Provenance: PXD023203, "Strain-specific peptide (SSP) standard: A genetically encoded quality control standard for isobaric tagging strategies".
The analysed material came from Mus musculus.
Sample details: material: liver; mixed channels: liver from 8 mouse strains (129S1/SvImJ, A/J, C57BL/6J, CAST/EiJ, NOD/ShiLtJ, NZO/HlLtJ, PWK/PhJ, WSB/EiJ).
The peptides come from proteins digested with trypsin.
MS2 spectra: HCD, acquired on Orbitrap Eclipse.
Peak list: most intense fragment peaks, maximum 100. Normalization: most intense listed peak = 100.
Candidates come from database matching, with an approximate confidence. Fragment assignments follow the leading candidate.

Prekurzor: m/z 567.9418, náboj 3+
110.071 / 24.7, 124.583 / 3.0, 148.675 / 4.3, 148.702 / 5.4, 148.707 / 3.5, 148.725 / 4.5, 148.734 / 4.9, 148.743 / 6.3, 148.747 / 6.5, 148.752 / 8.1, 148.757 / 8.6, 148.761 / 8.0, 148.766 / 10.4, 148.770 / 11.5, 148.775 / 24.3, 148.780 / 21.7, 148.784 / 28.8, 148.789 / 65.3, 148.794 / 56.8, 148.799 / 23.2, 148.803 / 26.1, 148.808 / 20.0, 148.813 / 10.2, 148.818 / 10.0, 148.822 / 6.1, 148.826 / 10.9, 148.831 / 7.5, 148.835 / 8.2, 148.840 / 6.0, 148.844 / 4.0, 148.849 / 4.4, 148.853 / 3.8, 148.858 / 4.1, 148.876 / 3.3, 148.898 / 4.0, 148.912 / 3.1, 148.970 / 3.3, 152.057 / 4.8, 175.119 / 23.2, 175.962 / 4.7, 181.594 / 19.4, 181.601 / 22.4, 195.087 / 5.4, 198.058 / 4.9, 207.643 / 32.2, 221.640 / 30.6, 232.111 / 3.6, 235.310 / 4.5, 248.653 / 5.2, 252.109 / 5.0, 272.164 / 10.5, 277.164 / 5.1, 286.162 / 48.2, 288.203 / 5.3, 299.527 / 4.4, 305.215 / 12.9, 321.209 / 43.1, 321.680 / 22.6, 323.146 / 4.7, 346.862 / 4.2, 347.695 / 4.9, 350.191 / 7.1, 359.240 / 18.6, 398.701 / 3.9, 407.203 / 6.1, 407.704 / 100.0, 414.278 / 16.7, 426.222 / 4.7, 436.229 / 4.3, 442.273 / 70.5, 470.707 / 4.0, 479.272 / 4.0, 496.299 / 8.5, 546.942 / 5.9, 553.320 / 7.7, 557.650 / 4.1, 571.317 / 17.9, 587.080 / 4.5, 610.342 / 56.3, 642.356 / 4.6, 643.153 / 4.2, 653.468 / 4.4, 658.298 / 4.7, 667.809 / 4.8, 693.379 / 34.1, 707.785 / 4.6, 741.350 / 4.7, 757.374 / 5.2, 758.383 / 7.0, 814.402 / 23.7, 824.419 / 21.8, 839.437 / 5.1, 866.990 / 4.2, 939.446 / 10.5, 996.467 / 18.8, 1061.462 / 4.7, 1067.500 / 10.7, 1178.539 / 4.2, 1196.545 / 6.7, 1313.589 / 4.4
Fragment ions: 110.071 H immonium; 175.119 y1; 221.640 b1^2+; 248.653 y4^2+; 252.109 int GGH; 277.164 y5^2+; 286.162 b2^2+; 288.203 y2; 305.215 whole tag; 321.680 b3^2+; 323.146 int GGHA; 350.191 b4^2+; 359.240 y3; 398.701 b5-H2O^2+; 407.704 b5^2+; 414.278 a1; 442.273 b1; 479.272 y4-NH3; 496.299 y4; 553.320 y5; 571.317 b2; 610.342 y6; 642.356 b3; 693.379 y7-CH4SO; 757.374 y7; 814.402 b5; 824.419 y8-CH4SO; 939.446 y9-CH4SO; 996.467 y10-CH4SO; 1067.500 y11-CH4SO; 1196.545 y12-CH4SO
Possible identities:
* (+304.21)-HEAGDMM(+15.99)GGHAIR | 75%
* (+304.21)-HEAGDM(+15.99)MGGHAIR | 25%
The fragments leave the site open.
Observed mass: 1700.804 Da